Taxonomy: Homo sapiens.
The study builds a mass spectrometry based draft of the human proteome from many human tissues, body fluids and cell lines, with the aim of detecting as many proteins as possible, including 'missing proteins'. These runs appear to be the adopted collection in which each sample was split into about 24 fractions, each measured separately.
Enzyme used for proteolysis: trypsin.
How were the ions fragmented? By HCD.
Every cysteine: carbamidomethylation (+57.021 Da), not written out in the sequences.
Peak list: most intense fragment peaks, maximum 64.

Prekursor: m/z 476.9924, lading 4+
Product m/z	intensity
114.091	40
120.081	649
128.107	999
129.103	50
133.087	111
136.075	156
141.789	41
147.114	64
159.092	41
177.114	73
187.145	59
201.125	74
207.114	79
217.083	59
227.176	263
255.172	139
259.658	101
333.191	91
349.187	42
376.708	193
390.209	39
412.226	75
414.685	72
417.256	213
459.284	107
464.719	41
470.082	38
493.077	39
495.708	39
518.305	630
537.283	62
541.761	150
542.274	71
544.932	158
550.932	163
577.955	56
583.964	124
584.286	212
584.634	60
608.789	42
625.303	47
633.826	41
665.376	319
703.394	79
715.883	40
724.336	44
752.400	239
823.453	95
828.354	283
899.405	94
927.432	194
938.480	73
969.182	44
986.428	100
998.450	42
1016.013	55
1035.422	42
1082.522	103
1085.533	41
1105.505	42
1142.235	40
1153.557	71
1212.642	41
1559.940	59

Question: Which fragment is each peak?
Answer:
120.081	Imm-F
128.107	a_1
129.103	y_1-H2O
136.075	Imm-Y
147.114	y_1
217.083	internal-TD
227.176	a_2
255.172	b_2
259.658	y_4++
333.191	y_5++
376.708	y_6++
412.226	y_7++
417.256	y_3
518.305	y_4
541.761	b_8++
550.932	y_13+++
583.964	y_14+++
665.376	y_5
752.400	y_6
823.453	y_7
938.480	y_8
1082.522	b_8
1153.557	b_9

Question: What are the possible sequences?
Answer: (ac)-LVYREYTDASFTNRK
Estimated probability: 99%
Other candidates: none